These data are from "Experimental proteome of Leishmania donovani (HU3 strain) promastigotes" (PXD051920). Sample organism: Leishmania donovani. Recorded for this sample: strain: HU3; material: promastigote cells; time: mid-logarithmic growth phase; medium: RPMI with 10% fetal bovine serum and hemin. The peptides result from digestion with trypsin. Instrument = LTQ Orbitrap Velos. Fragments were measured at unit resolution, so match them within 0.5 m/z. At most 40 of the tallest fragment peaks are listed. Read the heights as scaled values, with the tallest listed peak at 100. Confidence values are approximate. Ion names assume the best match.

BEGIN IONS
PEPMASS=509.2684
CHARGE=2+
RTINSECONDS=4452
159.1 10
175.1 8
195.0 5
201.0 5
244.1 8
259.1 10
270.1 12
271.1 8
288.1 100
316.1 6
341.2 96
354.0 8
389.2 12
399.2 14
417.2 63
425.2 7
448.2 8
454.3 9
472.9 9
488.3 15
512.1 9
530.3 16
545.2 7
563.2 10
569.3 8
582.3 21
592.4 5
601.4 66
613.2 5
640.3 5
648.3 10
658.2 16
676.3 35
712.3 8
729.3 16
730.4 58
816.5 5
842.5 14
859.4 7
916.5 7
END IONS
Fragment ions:
- 175.1: y1
- 488.3: y4
- 601.4: y5
- 730.4: y6
- 859.4: y7
- 916.5: y8
- 159.1: b2
- 530.3: b5
- 842.5: y7-NH3
- 270.1: b3-H2O
- 712.3: b7-H2O
- 288.1: b3 or y2
- 399.2: b4-H2O or y3-H2O
- 417.2: b4 or y3
Peptide call: TGEELAELR, 0.99
Formula: C42H72N12O17
Matched intensity: 54%
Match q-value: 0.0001